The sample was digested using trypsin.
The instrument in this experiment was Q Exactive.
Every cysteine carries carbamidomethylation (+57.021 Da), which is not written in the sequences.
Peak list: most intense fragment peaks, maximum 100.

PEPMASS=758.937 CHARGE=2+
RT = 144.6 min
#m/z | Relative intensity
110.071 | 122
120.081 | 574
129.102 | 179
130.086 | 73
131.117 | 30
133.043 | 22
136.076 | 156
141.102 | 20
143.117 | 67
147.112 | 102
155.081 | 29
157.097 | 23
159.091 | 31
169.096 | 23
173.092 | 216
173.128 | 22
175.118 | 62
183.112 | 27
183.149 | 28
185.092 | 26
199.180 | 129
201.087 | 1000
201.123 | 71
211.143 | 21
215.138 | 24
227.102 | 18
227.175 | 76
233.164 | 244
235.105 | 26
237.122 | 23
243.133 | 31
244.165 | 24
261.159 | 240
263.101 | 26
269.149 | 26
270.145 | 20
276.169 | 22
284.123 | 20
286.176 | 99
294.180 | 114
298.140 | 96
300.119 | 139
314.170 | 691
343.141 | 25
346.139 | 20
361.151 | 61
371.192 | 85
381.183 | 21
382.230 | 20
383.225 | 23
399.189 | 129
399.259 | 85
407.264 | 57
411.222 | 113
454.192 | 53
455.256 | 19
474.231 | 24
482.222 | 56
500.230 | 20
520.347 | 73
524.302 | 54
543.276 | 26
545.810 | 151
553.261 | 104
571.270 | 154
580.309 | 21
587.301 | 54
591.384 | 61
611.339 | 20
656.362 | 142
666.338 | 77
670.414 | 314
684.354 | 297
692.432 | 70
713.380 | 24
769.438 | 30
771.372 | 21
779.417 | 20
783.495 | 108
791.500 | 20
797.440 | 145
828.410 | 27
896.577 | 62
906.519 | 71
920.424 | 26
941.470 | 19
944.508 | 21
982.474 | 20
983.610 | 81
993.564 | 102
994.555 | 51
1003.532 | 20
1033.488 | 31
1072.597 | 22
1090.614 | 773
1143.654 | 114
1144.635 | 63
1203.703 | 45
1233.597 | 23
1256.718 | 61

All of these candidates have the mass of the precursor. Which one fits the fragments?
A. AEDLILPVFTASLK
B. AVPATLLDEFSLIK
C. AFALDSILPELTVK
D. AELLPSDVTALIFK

D, i.e. AELLPSDVTALIFK. For the b and y ions, the match counts are 3 for A, 1 for B, 1 for C and 16 for D.

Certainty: 99%
What each peak is:
* 120.081 = imm F
* 129.102 = y1-H2O
* 130.086 = y1-NH3
* 147.112 = y1
* 157.097 = internal PS-CO
* 173.092 = a2
* 173.128 = internal VT-CO
* 183.112 = internal VT-H2O
* 183.149 = internal LP-CO
* 185.092 = internal PS
* 199.180 = internal LL-CO
* 201.087 = b2
* 201.123 = internal VT
* 211.143 = internal LP
* 215.138 = internal EL-CO
* 227.175 = internal LL
* 233.164 = internal IF-CO
* 243.133 = internal EL
* 261.159 = internal IF
* 276.169 = y2-H2O
* 286.176 = a3
* 294.180 = y2
* 300.119 = internal PSD
* 314.170 = b3
* 399.189 = internal PSDV
* 399.259 = internal TALI
* 407.264 = y3
* 500.230 = internal PSDVT
* 520.347 = y4
* 524.302 = b5
* 545.810 = y10++
* 571.270 = internal PSDVTA
* 591.384 = y5
* 611.339 = b6
* 692.432 = y6
* 791.500 = y7
* 906.519 = y8
* 993.564 = y9
* 1072.597 = y10-H2O
* 1090.614 = y10
* 1203.703 = y11